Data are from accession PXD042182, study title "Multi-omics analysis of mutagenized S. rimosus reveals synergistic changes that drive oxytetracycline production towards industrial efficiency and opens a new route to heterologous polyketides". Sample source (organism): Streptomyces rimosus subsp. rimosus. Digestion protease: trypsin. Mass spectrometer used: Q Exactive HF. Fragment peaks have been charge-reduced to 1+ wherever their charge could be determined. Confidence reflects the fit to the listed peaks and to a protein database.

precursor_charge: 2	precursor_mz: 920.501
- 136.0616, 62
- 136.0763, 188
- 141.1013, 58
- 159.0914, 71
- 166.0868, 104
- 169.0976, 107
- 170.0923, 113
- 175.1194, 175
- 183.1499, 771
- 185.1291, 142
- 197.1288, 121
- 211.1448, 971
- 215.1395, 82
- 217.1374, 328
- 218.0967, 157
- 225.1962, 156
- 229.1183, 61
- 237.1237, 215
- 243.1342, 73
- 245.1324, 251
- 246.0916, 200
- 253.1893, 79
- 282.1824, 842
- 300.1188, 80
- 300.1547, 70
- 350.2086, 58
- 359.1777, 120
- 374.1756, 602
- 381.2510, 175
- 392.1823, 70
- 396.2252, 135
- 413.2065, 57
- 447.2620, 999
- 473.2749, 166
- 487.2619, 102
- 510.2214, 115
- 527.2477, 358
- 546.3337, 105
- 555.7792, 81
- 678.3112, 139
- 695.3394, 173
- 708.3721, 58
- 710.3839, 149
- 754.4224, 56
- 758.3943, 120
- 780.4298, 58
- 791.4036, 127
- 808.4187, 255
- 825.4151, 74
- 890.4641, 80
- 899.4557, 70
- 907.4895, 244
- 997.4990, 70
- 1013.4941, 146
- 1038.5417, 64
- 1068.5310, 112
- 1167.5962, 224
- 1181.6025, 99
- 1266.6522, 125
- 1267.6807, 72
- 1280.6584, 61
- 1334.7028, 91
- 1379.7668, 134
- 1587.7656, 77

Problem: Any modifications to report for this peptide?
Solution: No, none.

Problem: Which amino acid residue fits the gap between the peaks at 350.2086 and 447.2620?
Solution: The interval measures 97.0534 and matches proline (P), residue mass 97.0528.

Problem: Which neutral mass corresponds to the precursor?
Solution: 1838.987 Da, where the mass equals 2 times (m/z − 1.00728).

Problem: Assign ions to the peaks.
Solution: 166.0868 = y1 +F; 237.1237 = y2 +A; 350.2086 = y3 +L; 447.2620 = y4 +P; 546.3337 = y5 +V; 245.1324 = b2 +MI; 374.1756 = b3 +E; 487.2619 = b4 +I; 899.4557 = b8; 1013.4941 = b9 +N; 1181.6025 = b11 +PA; 217.1374 = a2; 282.1824 = int. PAL; 300.1188 = int. PSD; 381.2510 = int. PALV; 396.2252 = int. LNPA; 413.2065 = int. IPSD; 527.2477 = int. PSDLN

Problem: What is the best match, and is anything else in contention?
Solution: MIEIPSDLNPALVPLAF
Certainty: 99%